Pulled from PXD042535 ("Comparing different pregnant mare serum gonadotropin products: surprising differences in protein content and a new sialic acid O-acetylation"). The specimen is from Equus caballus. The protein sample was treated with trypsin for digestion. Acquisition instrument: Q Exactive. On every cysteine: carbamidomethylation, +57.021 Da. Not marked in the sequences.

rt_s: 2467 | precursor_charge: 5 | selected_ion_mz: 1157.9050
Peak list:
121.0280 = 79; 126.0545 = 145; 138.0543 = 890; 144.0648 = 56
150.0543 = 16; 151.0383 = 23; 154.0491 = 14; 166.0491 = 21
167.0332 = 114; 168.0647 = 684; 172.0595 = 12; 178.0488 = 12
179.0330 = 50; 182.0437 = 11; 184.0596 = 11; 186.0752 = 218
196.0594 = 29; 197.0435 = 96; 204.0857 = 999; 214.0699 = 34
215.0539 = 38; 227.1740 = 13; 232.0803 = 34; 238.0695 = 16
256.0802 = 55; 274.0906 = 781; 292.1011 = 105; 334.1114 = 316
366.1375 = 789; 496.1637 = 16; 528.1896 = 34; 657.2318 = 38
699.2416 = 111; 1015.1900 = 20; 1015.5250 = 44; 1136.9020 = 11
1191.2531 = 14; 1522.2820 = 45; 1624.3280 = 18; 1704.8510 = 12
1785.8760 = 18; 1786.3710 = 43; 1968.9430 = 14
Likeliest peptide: none found
Precursor neutral mass: 5784.489 Da